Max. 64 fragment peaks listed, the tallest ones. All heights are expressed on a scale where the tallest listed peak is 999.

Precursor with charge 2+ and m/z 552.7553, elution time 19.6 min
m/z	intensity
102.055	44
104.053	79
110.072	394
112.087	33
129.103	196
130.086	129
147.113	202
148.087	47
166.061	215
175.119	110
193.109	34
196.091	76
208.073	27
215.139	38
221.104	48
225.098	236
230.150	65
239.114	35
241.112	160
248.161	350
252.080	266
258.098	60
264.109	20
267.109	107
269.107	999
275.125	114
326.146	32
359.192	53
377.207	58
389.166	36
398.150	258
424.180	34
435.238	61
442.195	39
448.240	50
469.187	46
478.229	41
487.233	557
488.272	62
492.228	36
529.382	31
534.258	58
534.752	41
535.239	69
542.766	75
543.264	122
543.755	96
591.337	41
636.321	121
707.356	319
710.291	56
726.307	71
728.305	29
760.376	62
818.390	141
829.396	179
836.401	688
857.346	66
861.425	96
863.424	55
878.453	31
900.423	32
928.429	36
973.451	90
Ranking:
* MHEATSAETK | high, 99%
Modifications: none
Monoisotopic mass: 1103.4917 Da
Error: +3.9 ppm
Explained intensity: 67%
Bonds covered: 8 of 9
Source protein: Ubiquitin carboxyl-terminal hydrolase 28 (USP28, Q96RU2)
Order not fixed by the main ion series: T5-S6
Annotated peaks:
imm(E) 102.06
imm(M) 104.05
imm(H) 110.07
y1-18 129.10
y1-17 130.09
y1 147.11
y2-18 230.15
int. HE-28 239.11
a2 241.11
y2 248.16
int. HE 267.11
b2 269.11
y3-18 359.19
y3 377.21
int. EATS 389.17
b3 398.15
y4 448.24
b4 469.19
y9-18^2 478.23
y9^2 487.23
y6 636.32
y7 707.36
b7-18 710.29
b7 728.31
y8-18 818.39
y8 836.40
b8 857.35
y9 973.45

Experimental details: Taxon: Homo sapiens. Experimental condition: material: cell line; strain: KURAMOCHI. Proteolytic enzyme: trypsin. Fragmentation was carried out by HCD.